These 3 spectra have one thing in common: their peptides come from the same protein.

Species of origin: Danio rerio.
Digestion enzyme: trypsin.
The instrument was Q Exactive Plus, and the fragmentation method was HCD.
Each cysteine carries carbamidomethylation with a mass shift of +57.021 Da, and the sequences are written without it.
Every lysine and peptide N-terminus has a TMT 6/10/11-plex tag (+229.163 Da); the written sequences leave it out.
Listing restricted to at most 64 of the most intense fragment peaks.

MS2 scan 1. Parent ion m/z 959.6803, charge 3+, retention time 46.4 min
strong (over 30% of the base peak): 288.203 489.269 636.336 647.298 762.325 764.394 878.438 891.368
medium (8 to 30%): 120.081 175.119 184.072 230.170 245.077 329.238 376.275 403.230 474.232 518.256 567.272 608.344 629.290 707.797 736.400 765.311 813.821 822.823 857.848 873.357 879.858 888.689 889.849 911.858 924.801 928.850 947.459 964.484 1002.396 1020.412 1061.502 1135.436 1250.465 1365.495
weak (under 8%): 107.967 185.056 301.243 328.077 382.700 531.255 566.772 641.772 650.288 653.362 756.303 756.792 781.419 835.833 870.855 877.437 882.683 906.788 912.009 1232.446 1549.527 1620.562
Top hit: VCFQNS[Phospho]NAS[Phospho]DDDDEEDEDDLR [99%]
Fragment annotation: imm(F) at 120.081, y1 at 175.119, tag ion at 230.170, internal DE at 245.077, y2 at 288.203, a1 at 301.243, b1 at 329.238, y3 at 403.230, b2 at 489.269, y4 at 518.256, a3 at 608.344, y5-H2O at 629.290, b3 at 636.336, y5 at 647.298, a4 at 736.400, y6 at 762.325, b4 at 764.394, y7-H2O at 873.357, b5 at 878.438, y7 at 891.368, b6-H3PO4 at 947.459, y8-H2O at 1002.396, y8 at 1020.412, b7-H3PO4 at 1061.502, y9 at 1135.436, y10-H2O at 1232.446, y10 at 1250.465, y11 at 1365.495, y13-H3PO4 at 1549.527, y14-H3PO4 at 1620.562

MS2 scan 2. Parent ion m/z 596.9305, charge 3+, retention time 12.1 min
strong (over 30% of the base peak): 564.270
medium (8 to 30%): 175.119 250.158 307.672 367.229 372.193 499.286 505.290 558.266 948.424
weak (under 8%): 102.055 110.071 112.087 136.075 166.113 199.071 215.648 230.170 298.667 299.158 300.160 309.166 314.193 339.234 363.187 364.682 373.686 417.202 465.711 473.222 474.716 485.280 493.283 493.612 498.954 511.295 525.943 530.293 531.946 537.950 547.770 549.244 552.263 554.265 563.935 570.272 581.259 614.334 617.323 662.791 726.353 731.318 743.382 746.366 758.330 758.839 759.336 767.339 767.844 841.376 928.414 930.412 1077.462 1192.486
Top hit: HYSESDEDS[Phospho]VRR [99%]
Fragment annotation: imm(E) at 102.055, imm(H) at 110.071, imm(R-NH3) at 112.087, imm(Y) at 136.075, y2++ at 166.113, y1 at 175.119, y3++ at 215.648, tag ion at 230.170, y4-H3PO4++ at 250.158, b3-H2O++ at 300.160, y5-H3PO4++ at 307.672, b3++ at 309.166, y2-NH3 at 314.193, a1 at 339.234, b4-H2O++ at 364.682, b1 at 367.229, y6-H3PO4++ at 372.193, b4++ at 373.686, b5++ at 417.202, b6-H2O++ at 465.711, y8-H3PO4++ at 473.222, b6++ at 474.716, b2 at 530.293, p-H3PO4+++ at 564.270, y10-H3PO4++ at 581.259, y5-H3PO4 at 614.334, b3 at 617.323, y11-H3PO4++ at 662.791, y6-H3PO4 at 743.382, b4 at 746.366, b11-H3PO4++ at 758.839, b11-H3PO4++ isotope at 759.336, b6-H2O at 930.412, b6 at 948.424, b7 at 1077.462, b8 at 1192.486

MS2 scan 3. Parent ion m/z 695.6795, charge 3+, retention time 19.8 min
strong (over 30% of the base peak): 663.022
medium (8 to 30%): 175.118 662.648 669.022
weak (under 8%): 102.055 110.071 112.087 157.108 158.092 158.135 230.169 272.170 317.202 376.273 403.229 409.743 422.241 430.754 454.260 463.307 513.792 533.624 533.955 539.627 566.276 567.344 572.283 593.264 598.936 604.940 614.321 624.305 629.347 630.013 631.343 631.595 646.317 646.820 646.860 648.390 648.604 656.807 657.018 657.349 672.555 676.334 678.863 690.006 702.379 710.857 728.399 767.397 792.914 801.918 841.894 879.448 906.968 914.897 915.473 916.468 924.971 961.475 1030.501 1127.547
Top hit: SHIHRPS[Phospho]CVAVEVER [99%]
Fragment annotation: imm(E) at 102.055, imm(H) at 110.071, imm(R-NH3) at 112.087, y1-H2O at 157.108, y1-NH3 at 158.092, y1 at 175.118, tag ion at 230.169, b1 at 317.202, y3 at 403.229, b5-NH3++ at 422.241, b5++ at 430.754, b2 at 454.260, b7-H3PO4++ at 513.792, b3 at 567.344, y5 at 631.343, p-H3PO4+++ at 663.022, b10-H3PO4++ at 678.863, p-NH3+++ at 690.006, y6 at 702.379, y12-H3PO4++ at 710.857, b11-H3PO4++ at 728.399, y13-H3PO4++ at 767.397, b12-H3PO4++ at 792.914, b14-H3PO4++ at 906.968, y8 at 961.475, y9-H3PO4 at 1030.501, y10-H3PO4 at 1127.547

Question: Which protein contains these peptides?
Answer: Eukaryotic elongation factor 2 kinase (eef2k, E7F318).

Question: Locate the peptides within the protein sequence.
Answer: VCFQNSNASDDDDEEDEDDLR (29-49), HYSESDEDSVRR (488-499), SHIHRPSCVAVEVER (513-527).

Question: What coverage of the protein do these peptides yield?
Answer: Of the 744 residues in the protein, the peptides cover 48, or 6%.